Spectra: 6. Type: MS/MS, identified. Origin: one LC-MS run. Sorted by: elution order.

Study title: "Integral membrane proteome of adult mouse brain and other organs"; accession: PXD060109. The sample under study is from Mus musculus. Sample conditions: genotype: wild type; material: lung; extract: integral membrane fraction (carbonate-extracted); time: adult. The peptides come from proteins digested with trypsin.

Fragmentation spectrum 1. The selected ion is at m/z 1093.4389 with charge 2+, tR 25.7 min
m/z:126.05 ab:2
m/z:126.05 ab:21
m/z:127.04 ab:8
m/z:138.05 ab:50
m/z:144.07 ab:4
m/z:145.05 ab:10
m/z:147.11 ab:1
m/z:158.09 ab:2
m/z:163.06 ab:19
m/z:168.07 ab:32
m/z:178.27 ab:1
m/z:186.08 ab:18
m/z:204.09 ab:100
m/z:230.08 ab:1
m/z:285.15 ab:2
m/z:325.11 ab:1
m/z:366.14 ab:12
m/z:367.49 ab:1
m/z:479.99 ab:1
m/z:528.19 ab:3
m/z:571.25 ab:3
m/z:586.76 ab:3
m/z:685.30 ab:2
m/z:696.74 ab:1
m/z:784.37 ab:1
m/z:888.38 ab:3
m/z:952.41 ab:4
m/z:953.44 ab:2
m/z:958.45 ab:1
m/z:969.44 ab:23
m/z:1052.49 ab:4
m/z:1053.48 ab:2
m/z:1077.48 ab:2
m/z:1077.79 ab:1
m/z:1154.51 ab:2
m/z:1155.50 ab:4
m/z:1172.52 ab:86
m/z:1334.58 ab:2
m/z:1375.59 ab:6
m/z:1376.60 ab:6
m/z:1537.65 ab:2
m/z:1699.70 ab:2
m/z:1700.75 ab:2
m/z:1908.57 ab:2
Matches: {"NAVN(HexNAc2Hex5)C(cam)TYK": "90%"}
Modifications: an N-glycan of composition HexNAc2Hex5 on N4 and carbamidomethylation on C5; Elemental formula: C86H140N14O49S; Theoretical neutral mass: 2184.8614 Da; Precursor error: +0.8 ppm; Bond coverage: 4 of 7
Peak annotations: {"y1": 147.11, "y4": 571.25, "y5": 685.30, "y6": 784.37, "b3": 285.15, "a2": 158.09, "ox HexNAc fragment": 138.05, "ox HexNAc fragment": 144.07, "ox HexNAc-2H2O": 168.07, "ox HexNAc-H2O": 186.08, "ox HexNAc": 204.09, "ox HexHexNAc": 366.14, "ox Hex2HexNAc": 528.19, "Y1 2+": 586.76, "Y0": 969.44, "Y1": 1172.52, "Y2": 1375.59, "Y3": 1537.65, "Y4": 1699.70, "Y2 isotope": 1376.60}

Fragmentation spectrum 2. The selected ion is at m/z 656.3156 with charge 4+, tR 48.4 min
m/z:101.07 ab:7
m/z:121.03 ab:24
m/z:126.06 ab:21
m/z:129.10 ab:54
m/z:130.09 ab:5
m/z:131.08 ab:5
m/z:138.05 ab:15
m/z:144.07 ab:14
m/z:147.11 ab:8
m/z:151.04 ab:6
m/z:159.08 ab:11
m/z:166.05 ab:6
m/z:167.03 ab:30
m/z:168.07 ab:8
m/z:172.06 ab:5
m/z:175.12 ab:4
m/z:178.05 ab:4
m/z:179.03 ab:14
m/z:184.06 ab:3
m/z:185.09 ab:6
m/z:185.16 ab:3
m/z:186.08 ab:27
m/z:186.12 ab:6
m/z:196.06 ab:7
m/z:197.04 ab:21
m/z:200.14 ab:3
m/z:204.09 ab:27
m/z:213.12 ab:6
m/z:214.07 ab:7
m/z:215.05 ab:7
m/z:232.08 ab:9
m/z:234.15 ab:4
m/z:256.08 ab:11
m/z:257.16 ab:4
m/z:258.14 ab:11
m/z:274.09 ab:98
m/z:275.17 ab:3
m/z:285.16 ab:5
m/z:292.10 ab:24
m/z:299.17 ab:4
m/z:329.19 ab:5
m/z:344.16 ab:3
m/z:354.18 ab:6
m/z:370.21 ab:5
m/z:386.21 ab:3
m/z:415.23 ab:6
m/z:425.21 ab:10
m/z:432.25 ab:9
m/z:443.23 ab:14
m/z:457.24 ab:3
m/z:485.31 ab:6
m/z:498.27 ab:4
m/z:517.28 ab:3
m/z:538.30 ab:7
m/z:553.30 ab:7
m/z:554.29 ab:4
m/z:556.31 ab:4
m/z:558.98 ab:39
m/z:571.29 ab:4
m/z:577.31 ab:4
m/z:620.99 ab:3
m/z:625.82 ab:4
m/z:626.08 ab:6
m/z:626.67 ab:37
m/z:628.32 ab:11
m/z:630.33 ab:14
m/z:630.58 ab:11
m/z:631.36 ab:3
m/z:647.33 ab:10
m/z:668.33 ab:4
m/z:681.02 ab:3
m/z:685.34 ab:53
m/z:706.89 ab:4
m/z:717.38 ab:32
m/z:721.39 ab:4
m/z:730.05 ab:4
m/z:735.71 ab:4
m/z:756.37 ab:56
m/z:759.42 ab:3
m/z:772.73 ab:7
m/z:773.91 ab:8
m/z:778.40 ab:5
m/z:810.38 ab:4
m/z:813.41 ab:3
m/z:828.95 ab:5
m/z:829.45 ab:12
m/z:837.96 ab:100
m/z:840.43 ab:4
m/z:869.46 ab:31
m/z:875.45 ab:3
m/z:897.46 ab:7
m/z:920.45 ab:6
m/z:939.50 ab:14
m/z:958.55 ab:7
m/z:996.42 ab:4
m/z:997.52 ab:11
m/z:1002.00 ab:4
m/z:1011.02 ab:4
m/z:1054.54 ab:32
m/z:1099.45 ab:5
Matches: {"KLQNFQAKPSTPTSK plus O-linked sugar of composition HexNAc1Hex1NeuAc2 (+947.323 Da), site not determined": "90%"}
Peak annotations: {"y1": 147.11, "y2": 234.15, "y4": 432.25, "y7": 717.38, "y14 2+": 773.91, "b5": 631.36, "b6": 759.42, "b8": 958.55, "b11 3+": 415.23, "b13 2+": 721.39, "y1-H2O": 129.10, "y1-NH3": 130.09, "y5-H2O 2+": 258.14, "b7-NH3": 813.41, "ox HexNAc fragment": 138.05, "ox HexNAc fragment": 144.07, "ox HexNAc-2H2O": 168.07, "ox HexNAc-H2O": 186.08, "ox HexNAc": 204.09, "ox NeuAc-H2O": 274.09, "ox NeuAc": 292.10, "Y0 3+": 558.98, "Y1 3+": 626.67, "Y0 2+": 837.96, "Y1 2+": 939.50, "PS internal": 185.09, "AK internal": 200.14, "imm. Q": 101.07}

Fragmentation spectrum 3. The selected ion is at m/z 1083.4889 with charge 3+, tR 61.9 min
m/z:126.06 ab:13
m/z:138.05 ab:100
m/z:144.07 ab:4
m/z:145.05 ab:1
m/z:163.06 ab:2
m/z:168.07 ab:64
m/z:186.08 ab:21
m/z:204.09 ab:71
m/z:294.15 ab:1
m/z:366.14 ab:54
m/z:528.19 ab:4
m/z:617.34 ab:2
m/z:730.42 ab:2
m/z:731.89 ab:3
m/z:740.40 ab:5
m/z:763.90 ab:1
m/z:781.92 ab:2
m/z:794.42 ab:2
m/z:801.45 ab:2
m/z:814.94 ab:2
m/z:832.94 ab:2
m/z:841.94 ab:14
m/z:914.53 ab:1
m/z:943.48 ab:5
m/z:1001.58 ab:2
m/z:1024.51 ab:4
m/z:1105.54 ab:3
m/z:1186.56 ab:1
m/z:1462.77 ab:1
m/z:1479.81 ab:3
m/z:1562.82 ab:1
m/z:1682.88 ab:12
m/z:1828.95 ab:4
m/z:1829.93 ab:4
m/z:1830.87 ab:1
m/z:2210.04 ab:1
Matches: {"GVHN(HexNAc4Hex5Fuc1)ASLALSANIGR": "90%"}
Modifications: an N-glycan of composition HexNAc4Hex5Fuc1 on N4; Elemental formula: C130H218N26O69; Theoretical neutral mass: 3247.4349 Da; Precursor error: +3.1 ppm; Bond coverage: 6 of 14; Protein: Laminin subunit alpha-5 (Lama5, Q61001); Taxon: Mus musculus
Peak annotations: {"y6": 617.34, "y7": 730.42, "y8": 801.45, "y9": 914.53, "y10": 1001.58, "b3": 294.15, "ox HexNAc fragment": 138.05, "ox HexNAc fragment": 144.07, "ox HexNAc-2H2O": 168.07, "ox HexNAc-H2O": 186.08, "ox HexNAc": 204.09, "ox HexHexNAc": 366.14, "ox Hex2HexNAc": 528.19, "Y0 2+": 740.40, "Y1 2+": 841.94, "Y2 2+": 943.48, "Y3 2+": 1024.51, "Y4 2+": 1105.54, "Y5 2+": 1186.56, "Y0": 1479.81, "Y1": 1682.88, "Y1+Fuc": 1828.95, "Y4": 2210.04}

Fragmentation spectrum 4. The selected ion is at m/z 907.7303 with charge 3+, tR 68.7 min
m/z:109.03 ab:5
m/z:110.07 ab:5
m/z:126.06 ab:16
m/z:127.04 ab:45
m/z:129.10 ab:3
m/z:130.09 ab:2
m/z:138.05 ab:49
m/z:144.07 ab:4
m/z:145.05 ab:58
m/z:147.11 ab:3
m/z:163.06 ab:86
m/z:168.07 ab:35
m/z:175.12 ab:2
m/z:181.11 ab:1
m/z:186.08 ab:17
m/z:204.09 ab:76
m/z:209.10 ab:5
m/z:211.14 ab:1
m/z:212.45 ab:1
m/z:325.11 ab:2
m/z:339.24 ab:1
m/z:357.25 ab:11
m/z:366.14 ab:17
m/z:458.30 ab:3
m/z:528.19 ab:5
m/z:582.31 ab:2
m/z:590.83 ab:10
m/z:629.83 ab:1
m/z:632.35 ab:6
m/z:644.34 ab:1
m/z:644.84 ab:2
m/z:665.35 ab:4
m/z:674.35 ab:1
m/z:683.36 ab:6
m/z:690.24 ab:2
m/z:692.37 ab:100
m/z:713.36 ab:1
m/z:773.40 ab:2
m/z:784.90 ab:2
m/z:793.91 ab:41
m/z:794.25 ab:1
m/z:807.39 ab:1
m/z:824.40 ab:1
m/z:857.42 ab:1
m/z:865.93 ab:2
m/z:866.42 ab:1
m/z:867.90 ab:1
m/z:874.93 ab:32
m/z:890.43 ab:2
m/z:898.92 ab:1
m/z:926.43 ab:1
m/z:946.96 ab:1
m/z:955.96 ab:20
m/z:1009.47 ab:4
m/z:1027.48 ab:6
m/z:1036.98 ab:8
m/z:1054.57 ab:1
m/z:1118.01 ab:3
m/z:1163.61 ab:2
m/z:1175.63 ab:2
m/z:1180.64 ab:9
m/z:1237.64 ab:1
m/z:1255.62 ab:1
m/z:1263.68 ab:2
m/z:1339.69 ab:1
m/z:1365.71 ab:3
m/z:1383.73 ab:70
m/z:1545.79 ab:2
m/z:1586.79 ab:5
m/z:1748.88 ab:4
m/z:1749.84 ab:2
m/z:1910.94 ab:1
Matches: {"HAN(HexNAc2Hex7)WTLTPLK": "90%"}
Modifications: an N-glycan of composition HexNAc2Hex7 on N3; Elemental formula: C113H181N17O59; Theoretical neutral mass: 2720.1686 Da; Precursor error: +0.2 ppm; Bond coverage: 4 of 9; Protein: Serum paraoxonase/arylesterase 1 (Pon1, P52430); Taxon: Mus musculus
Peak annotations: {"y1": 147.11, "y3": 357.25, "y4": 458.30, "b2": 209.10, "b7": 824.40, "y1-H2O": 129.10, "y1-NH3": 130.09, "y3-H2O": 339.24, "b7-NH3": 807.39, "a2": 181.11, "ox HexNAc fragment": 138.05, "ox HexNAc fragment": 144.07, "ox HexNAc-2H2O": 168.07, "ox HexNAc-H2O": 186.08, "ox HexNAc": 204.09, "ox HexHexNAc": 366.14, "ox Hex2HexNAc": 528.19, "Y0 2+": 590.83, "Y1 2+": 692.37, "Y2 2+": 793.91, "Y3 2+": 874.93, "Y4 2+": 955.96, "Y5 2+": 1036.98, "Y0": 1180.64, "Y1": 1383.73, "Y2": 1586.79, "Y3": 1748.88, "PL internal": 211.14, "imm. H": 110.07}

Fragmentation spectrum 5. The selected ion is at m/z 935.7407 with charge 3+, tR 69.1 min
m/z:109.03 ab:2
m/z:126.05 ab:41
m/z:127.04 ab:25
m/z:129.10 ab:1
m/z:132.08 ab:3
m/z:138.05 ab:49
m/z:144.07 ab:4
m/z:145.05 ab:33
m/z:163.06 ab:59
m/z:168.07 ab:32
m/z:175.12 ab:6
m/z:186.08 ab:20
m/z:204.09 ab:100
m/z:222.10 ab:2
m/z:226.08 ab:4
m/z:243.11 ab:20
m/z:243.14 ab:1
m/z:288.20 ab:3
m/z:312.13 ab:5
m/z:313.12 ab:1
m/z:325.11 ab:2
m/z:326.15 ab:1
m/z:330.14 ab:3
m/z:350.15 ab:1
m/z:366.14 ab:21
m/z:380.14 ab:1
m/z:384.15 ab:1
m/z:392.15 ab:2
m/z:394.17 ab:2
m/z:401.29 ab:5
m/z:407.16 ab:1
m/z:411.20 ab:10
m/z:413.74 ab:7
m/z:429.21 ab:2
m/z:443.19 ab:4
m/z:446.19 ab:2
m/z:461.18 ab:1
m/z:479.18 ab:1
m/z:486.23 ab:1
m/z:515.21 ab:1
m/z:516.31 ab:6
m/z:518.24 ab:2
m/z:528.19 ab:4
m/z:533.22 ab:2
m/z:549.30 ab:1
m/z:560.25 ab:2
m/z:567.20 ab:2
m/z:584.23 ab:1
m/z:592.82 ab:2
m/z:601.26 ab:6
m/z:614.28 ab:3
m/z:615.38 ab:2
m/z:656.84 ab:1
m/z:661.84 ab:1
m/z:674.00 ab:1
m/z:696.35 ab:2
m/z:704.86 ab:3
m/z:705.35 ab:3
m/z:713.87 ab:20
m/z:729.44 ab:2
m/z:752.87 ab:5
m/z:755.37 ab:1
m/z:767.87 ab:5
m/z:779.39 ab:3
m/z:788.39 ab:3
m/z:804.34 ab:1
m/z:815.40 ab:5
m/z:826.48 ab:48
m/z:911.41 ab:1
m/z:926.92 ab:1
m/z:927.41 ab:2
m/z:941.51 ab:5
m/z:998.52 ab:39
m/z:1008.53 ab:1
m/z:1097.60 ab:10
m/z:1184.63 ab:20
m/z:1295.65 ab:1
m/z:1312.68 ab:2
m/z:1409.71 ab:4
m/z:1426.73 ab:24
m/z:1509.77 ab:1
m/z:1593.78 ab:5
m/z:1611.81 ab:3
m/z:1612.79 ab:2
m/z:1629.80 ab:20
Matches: {"N(HexNAc2Hex6)QSVGDPNVDLIR": "90%"}
Modifications: an N-glycan of composition HexNAc2Hex6 on N1; Elemental formula: C111H185N21O62; Theoretical neutral mass: 2804.1969 Da; Precursor error: +1.2 ppm; Bond coverage: 11 of 12; Protein: Lysosome membrane protein 2 (Scarb2, O35114); Taxon: Mus musculus
Peak annotations: {"y1": 175.12, "y2": 288.20, "y3": 401.29, "y4": 516.31, "y5": 615.38, "y7": 826.48, "y7 2+": 413.74, "y8": 941.51, "y9": 998.52, "y10": 1097.60, "y10 2+": 549.30, "y11": 1184.63, "y11 2+": 592.82, "y12": 1312.68, "y12 2+": 656.84, "b2": 243.11, "b3": 330.14, "b4": 429.21, "b5": 486.23, "b6": 601.26, "b9": 911.41, "y12-NH3": 1295.65, "b2-NH3": 226.08, "b3-H2O": 312.13, "b3-NH3": 313.12, "b4-H2O": 411.20, "b6-NH3": 584.23, "ox HexNAc fragment": 138.05, "ox HexNAc fragment": 144.07, "ox HexNAc-2H2O": 168.07, "ox HexNAc-H2O": 186.08, "ox HexNAc": 204.09, "ox HexHexNAc": 366.14, "ox Hex2HexNAc": 528.19, "Y0 2+": 713.87, "Y1 2+": 815.40, "Y0": 1426.73, "Y1": 1629.80, "GDPN internal": 384.15}

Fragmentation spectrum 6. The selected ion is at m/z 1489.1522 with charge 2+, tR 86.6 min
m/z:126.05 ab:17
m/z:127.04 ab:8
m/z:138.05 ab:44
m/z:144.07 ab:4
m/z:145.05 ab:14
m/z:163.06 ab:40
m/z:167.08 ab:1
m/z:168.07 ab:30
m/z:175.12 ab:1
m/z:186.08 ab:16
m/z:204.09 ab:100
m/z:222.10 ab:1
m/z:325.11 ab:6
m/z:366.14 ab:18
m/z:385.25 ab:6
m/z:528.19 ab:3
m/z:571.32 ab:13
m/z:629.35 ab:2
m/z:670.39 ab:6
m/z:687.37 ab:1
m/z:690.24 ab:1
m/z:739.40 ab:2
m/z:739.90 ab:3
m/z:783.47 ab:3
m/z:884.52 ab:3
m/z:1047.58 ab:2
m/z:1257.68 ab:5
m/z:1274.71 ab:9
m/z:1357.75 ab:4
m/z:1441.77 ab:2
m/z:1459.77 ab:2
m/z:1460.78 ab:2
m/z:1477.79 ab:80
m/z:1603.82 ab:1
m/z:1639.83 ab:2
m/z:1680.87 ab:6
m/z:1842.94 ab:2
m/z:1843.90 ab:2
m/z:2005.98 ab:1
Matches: {"LN(HexNAc2Hex8)YTLVGEPLR": "90%"}
Modifications: an N-glycan of composition HexNAc2Hex8 on N2; Elemental formula: C122H201N17O67; Theoretical neutral mass: 2976.2844 Da; Precursor error: +1.8 ppm; Bond coverage: 7 of 10
Peak annotations: {"y1": 175.12, "y3": 385.25, "y5": 571.32, "y6": 670.39, "y7": 783.47, "y8": 884.52, "y9": 1047.58, "b6-NH3": 687.37, "ox HexNAc fragment": 138.05, "ox HexNAc fragment": 144.07, "ox HexNAc-2H2O": 168.07, "ox HexNAc-H2O": 186.08, "ox HexNAc": 204.09, "ox HexHexNAc": 366.14, "ox Hex2HexNAc": 528.19, "Y1 2+": 739.40, "Y0": 1274.71, "Y1": 1477.79, "Y2": 1680.87, "Y1 2+ isotope": 739.90}